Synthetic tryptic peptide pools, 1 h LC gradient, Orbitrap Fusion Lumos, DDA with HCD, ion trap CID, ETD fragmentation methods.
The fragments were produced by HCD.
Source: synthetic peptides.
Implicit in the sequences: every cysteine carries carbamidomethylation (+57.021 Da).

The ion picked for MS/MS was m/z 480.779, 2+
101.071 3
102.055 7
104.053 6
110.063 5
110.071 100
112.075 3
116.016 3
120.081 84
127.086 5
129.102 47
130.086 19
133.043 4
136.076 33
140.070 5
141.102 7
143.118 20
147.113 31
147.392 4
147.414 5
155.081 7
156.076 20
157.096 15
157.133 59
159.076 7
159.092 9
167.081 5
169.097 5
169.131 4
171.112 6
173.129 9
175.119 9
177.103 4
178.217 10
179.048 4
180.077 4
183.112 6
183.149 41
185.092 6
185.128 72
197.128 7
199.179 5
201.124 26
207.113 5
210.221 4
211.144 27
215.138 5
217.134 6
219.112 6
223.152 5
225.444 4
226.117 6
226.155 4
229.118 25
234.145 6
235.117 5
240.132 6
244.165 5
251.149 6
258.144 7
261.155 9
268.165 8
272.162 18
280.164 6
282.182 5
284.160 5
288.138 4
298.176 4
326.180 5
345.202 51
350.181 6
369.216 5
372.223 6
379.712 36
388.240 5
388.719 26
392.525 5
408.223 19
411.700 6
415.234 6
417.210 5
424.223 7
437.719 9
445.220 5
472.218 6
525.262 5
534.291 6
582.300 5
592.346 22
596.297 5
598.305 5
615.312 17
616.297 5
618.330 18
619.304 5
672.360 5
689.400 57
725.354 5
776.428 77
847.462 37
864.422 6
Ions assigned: 120.081 [immonium F] | 129.102 [y(1)-H2O+] | 130.086 [y(1)-NH3+] | 147.113 [y(1)+] | 157.096 [SP-CO internal] | 157.133 [a(2)+] | 159.076 [AS internal] | 167.081 [SP-H2O internal] | 183.149 [PL-CO internal] | 185.092 [SP internal] | 185.128 [b(2)+] | 211.144 [PL internal] | 219.112 [AF internal] | 240.132 [y(4)++] | 244.165 [a(3)+] | 261.155 [y(2)+] | 272.162 [b(3)+] | 280.164 [SPL-H2O internal] | 282.182 [PLA internal] | 298.176 [SPL internal] | 345.202 [y(6)++] | 369.216 [b(4)+] | 379.712 [y(7)-H2O++] | 388.719 [y(7)++] | 408.223 [y(3)+] | 415.234 [y(8)-H2O++] | 592.346 [y(5)+] | 672.360 [y(6)-NH3+] | 689.400 [y(6)+] | 776.428 [y(7)+] | 847.462 [y(8)+]
Top candidate: LASPLAFNK (firm)
PTMs: none; Molecular formula: C45H73N11O12; Calculated monoisotopic mass: 959.5440 Da; Bonds covered: 8 of 8; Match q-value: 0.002; Neutral mass: 959.543 Da; Cleavage: one end was not made by the enzyme; Stretches of unproven order: none